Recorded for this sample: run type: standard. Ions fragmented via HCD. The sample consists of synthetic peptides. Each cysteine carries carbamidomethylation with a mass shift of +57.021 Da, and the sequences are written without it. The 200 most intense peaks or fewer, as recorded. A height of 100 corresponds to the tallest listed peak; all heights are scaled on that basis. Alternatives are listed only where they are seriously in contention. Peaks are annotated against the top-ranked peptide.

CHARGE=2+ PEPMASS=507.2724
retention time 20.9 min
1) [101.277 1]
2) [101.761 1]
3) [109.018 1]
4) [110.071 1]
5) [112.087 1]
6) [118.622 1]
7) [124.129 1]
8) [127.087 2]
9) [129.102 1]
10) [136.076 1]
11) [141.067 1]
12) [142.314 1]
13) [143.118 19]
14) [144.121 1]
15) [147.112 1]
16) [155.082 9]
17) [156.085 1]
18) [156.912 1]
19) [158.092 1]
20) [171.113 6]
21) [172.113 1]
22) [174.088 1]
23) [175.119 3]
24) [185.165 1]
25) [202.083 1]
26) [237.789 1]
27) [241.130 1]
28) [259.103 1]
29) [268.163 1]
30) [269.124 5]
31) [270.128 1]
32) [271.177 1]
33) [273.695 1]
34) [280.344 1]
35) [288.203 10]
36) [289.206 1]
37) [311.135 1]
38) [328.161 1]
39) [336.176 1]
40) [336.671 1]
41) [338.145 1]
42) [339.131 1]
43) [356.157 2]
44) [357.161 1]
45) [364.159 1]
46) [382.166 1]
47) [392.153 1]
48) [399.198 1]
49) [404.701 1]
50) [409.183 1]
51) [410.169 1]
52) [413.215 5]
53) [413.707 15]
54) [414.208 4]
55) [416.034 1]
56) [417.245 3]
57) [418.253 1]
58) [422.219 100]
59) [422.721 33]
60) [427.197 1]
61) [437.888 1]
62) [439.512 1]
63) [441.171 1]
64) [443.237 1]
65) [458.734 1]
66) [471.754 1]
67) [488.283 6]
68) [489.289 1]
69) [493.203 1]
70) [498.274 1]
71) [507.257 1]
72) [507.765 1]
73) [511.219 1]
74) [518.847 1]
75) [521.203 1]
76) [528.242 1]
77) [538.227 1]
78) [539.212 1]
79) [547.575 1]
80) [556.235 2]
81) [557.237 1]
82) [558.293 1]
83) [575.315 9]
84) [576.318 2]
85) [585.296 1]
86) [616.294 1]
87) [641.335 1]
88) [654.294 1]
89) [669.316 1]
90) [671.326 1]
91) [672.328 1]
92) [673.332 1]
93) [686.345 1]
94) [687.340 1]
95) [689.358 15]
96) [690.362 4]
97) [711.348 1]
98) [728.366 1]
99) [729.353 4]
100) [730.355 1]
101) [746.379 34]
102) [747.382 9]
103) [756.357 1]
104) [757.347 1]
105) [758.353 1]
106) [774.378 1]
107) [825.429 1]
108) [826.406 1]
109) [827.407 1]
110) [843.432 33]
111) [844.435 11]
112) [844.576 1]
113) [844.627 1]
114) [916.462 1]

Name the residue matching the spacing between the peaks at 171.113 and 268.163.
The gap is 97.050, which matches proline (P), residue mass 97.053.

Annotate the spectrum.
175.119 y1; 288.203 y2; 417.245 y3; 488.283 y4; 575.315 y5; 689.358 y6; 746.379 y7; 843.432 y8; 422.219 y8^2+; 471.754 y9^2+; 171.113 b2; 268.163 b3; 158.092 y1-NH3; 271.177 y2-NH3; 558.293 y5-NH3; 672.328 y6-NH3; 336.176 y6-H2O^2+; 336.671 y6-NH3^2+; 728.366 y7-H2O; 729.353 y7-NH3; 825.429 y8-H2O; 826.406 y8-NH3; 413.215 y8-H2O^2+; 413.707 y8-NH3^2+; 143.118 a2; 127.087 internal PG-CO; 155.082 internal PG; 174.088 internal NS-CO; 202.083 internal NS; 259.103 internal GNS; 269.124 internal PGN; 356.157 internal PGNS; 427.197 internal PGNSA; 556.235 internal PGNSAE; 112.087 imm R-NH3; 144.121 a2 iso1; 156.085 internal PG iso1; 270.128 internal PGN iso1; 289.206 y2 iso1; 357.161 internal PGNS iso1; 414.208 y8-NH3^2+ iso1; 422.721 y8^2+ iso1; 489.289 y4 iso1; 557.237 internal PGNSAE iso1; 576.318 y5 iso1; 673.332 y6-NH3 iso1; 690.362 y6 iso1; 730.355 y7-NH3 iso1; 747.382 y7 iso1; 827.407 y8-NH3 iso1; 844.435 y8 iso1

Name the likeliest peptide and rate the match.
AVPGNSAELR, 0.99

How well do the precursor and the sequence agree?
By calculation the m/z is 507.2724, which means an error of +0.1 ppm.